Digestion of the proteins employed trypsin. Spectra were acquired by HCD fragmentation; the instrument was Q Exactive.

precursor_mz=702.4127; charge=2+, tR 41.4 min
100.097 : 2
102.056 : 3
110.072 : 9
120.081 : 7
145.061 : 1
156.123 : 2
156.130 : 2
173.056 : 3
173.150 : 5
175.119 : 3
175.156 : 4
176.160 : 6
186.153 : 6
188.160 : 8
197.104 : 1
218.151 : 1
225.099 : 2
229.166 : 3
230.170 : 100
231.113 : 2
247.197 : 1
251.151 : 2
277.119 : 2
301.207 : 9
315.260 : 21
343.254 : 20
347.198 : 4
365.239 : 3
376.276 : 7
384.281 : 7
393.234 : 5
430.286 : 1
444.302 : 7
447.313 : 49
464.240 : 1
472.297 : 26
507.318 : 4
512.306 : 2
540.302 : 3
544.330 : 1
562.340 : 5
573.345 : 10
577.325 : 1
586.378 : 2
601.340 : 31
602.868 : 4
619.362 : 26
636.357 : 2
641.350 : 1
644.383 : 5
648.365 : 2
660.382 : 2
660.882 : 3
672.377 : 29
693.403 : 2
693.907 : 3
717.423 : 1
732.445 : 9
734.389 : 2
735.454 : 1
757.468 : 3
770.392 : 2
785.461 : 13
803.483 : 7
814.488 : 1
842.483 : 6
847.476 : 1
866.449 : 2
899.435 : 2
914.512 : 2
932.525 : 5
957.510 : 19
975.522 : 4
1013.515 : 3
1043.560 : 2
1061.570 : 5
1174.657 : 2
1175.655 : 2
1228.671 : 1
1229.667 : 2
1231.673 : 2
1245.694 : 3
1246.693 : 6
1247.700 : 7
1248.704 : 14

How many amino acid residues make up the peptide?
Residues: 9.

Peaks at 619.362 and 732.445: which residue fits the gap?
Observed difference: 113.083. Matching residue: leucine or isoleucine (L/I). Residue mass: 113.084.

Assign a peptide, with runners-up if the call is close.
(tmt)-IEEALGDK(tmt)A
Est. probability: 99%

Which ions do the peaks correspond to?
y2 = 447.313 | y3 = 562.340 | y4 = 619.362 | y5 = 732.445 | y6 = 803.483 | y7 = 932.525 | y8 = 1061.570 | b1 = 343.254 | b2 = 472.297 | b3 = 601.340 | b4 = 672.377 | b5 = 785.461 | b6 = 842.483 | b7 = 957.510 | y2-NH3 = 430.286 | y3-H2O = 544.330 | y7-H2O = 914.512 | y8-H2O = 1043.560 | a1 = 315.260 | a2 = 444.302 | a3 = 573.345 | a4 = 644.383 | a5 = 757.468 | a6 = 814.488 | p-H2O²⁺ = 693.403 | int(GD-CO) = 145.061 | int(GD) = 173.056 | immonium E = 102.056 | tag ion = 230.170 | p-H2O²⁺ iso1 = 693.907

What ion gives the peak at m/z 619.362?
m/z: 619.362 | Ion: y4 | Description: the last 4 residues (GDKA), charge 1+

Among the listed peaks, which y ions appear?
y2, y3, y4, y5, y6, y7 and y8.

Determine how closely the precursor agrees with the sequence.
A theoretical m/z of 702.4109 puts the error at +2.5 ppm.